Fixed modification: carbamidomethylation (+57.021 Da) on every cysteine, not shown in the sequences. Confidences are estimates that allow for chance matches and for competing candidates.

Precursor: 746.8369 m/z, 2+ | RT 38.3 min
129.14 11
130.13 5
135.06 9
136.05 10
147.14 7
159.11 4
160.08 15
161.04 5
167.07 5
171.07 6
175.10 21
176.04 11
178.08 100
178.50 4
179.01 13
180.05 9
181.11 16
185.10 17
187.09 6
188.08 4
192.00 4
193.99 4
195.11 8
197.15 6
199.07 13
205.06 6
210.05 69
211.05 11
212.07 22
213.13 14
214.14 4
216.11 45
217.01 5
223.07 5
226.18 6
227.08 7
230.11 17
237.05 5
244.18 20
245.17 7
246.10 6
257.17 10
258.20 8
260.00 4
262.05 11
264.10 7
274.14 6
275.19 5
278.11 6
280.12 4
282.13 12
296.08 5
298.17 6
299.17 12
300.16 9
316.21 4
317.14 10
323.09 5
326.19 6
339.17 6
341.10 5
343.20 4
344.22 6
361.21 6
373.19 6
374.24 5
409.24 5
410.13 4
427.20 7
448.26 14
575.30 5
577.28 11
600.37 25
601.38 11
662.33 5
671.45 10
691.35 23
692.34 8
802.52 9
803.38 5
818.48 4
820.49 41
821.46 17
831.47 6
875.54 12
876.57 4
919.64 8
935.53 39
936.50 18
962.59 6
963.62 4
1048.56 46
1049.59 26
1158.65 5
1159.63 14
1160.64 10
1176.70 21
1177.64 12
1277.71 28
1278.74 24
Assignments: 175.10 = y1 +R | 361.21 = y2 +W | 448.26 = y3 +S | 577.28 = y4 +E | 691.35 = y5 +N | 820.49 = y6 +E | 935.53 = y7 +D | 1048.56 = y8 +L | 1176.70 = y9 +Q | 1277.71 = y10 +T | 216.11 = b2 +SQ | 317.14 = b3 +T | 802.52 = b7 | 343.20 = y2-H2O | 344.22 = y2-NH3 | 1158.65 = y9-H2O | 1159.63 = y9-NH3 | 199.07 = b2-NH3 | 299.17 = b3-H2O | 427.20 = b4-H2O | 159.11 = immonium W | 692.34 = y5 isotope | 821.46 = y6 isotope | 936.50 = y7 isotope | 1049.59 = y8 isotope | 1160.64 = y9-NH3 isotope | 1177.64 = y9 isotope | 1278.74 = y10 isotope
Match: SQTQLDENESWR
P(correct): 99%
Next best: -
Chemical formula: C61H93N19O25
Calculated mass: 1491.6590 Da
Error: +0.2 ppm
Explained intensity: 41%
Measured neutral mass: 1491.659 Da
Stretches of unproven order: S1-Q2

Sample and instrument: Peptides were generated by digestion with trypsin. The spectra were recorded with HCD fragmentation. Expect fragment mass errors of up to 0.5 m/z.